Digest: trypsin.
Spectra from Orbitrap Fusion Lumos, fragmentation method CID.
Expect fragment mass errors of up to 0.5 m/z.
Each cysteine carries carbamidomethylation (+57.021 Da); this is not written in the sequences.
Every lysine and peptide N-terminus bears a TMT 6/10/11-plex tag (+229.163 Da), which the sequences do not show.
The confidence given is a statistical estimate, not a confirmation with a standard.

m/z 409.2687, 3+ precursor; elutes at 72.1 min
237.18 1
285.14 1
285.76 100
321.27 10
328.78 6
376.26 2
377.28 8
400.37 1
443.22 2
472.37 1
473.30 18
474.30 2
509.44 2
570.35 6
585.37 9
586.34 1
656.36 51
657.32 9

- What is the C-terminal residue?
  Lysine, i.e. K.

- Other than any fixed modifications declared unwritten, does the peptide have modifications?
  The answer is no.

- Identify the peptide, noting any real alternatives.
  ELIAPPK
Conf.: 98%

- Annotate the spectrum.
  285.76 y3++, 321.27 y4++, 328.78 b4++, 376.26 y1, 377.28 b5++, 473.30 y2, 474.30 y2 iso1, 570.35 y3, 585.37 b3, 586.34 b3 iso1, 656.36 b4, 657.32 b4 iso1

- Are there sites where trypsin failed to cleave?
  No missed sites.

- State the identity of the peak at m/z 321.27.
  m/z 321.27 is assigned as y4++, that is, the last 4 residues (APPK), charge 2+.

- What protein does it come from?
  Probable helicase with zinc finger domain (HELZ, P42694), residues 1829 to 1835.

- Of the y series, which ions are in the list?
  y1, y2, y3 and y4.